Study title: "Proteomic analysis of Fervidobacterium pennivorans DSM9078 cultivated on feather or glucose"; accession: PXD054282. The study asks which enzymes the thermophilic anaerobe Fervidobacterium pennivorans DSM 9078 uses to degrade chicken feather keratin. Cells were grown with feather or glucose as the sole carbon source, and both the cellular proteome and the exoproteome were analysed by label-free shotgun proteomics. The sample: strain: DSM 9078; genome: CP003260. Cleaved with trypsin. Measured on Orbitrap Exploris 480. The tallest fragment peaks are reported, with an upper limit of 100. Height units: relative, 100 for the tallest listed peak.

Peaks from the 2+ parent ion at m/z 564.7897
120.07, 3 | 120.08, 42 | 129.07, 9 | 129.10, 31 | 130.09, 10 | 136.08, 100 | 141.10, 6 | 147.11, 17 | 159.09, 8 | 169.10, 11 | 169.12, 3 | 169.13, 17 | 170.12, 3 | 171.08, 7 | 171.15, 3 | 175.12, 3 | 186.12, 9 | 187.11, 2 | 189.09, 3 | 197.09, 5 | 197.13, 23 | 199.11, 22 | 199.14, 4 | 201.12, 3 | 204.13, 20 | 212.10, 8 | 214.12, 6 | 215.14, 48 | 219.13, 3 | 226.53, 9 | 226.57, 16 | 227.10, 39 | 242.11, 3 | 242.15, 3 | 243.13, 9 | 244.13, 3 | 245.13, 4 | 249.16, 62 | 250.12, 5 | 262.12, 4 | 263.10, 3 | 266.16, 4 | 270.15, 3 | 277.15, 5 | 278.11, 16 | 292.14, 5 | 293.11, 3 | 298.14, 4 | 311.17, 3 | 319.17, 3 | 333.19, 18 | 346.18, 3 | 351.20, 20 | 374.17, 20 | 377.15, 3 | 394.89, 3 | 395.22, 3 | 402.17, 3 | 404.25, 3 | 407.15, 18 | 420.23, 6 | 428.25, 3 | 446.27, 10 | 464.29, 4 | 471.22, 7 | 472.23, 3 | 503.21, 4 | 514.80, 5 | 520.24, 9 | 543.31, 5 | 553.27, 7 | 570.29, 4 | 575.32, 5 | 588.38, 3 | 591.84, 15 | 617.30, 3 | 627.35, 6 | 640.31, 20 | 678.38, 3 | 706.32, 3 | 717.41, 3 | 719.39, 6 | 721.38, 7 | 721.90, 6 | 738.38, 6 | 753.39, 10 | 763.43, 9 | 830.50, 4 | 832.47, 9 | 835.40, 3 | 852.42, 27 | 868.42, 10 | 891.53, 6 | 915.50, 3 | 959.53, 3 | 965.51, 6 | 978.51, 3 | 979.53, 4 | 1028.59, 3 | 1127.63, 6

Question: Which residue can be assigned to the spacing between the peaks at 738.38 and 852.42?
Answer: The gap equals 114.04 and corresponds to asparagine (N), which has a residue mass of 114.04.

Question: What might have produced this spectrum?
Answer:
1. YINYELWK | 99%

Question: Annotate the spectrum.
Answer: 136.08 = imm Y, 249.16 = a2+, 129.10 = y1-H2O+, 852.42 = y6+, 374.17 = b3-NH3+, 333.19 = y2+, 407.15 = int(NYE), 147.11 = y1+, 446.27 = y3+, 130.09 = y1-NH3+, 520.24 = int(INYE), 159.09 = imm W, 738.38 = y5+, 965.51 = y7+, 277.15 = b2+, 575.32 = y4+, 835.40 = y6-NH3+

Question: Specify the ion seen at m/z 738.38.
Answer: The ion observed at m/z 738.38 is y5+. It represents the last 5 residues (YELWK), charge 1+.

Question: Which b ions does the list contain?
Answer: b2.

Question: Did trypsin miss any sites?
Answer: No missed sites.

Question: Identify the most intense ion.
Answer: It is imm Y at m/z 136.08: the immonium ion of tyrosine.